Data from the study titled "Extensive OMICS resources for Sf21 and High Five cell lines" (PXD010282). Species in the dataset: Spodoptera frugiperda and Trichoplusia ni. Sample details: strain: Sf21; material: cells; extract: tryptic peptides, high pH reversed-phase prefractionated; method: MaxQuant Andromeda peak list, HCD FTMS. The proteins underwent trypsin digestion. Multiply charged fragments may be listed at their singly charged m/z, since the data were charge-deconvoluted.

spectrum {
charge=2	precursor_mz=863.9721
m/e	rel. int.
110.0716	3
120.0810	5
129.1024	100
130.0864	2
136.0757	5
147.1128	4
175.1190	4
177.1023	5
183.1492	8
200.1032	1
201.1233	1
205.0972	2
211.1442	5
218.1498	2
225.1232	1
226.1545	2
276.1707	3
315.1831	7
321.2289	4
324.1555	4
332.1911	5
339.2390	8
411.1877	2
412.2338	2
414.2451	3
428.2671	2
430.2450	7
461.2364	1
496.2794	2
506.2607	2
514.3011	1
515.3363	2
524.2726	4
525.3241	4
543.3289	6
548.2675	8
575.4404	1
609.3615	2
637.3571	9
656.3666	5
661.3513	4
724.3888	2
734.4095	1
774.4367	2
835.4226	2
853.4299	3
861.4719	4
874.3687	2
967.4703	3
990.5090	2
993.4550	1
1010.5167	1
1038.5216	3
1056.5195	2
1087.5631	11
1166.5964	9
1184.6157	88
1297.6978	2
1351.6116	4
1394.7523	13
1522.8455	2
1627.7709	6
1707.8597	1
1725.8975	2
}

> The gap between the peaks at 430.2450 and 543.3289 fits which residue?
The observed gap, 113.0839, agrees with the residue mass of leucine or isoleucine (L/I), 113.0841.

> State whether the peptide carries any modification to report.
No.

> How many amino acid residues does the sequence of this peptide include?
16 residues.

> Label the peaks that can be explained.
y1 +K 147.1128, y2 +A 218.1498, y3 +N 332.1911, y4 +E 461.2364, y5 +S 548.2675, y6 +I 661.3513, y7 +L 774.4367, y8 +S 861.4719, y9 +E 990.5090, y10 +P 1087.5631, y11 +P 1184.6157, y12 +I 1297.6978, y13 +P 1394.7523, y14 +K 1522.8455, b2 +GF 205.0972, b4 +KP 430.2450, b5 +I 543.3289, y1-H2O 129.1024, y1-NH3 130.0864, y2-NH3 201.1233, y11-H2O 1166.5964, b3-H2O 315.1831, b4-H2O 412.2338, a2 177.1023, a5 515.3363, int(PI-CO) 183.1492, int(PI) 211.1442, int(KP) 226.1545, int(FK) 276.1707, int(PPE) 324.1555, int(KPI) 339.2390, int(PPES) 411.1877, int(PPESL) 524.2726, int(PPESLI) 637.3571, F immonium 120.0810

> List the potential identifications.
GFKPIPPESLISENAK - 99%

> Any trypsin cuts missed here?
The peptide contains none.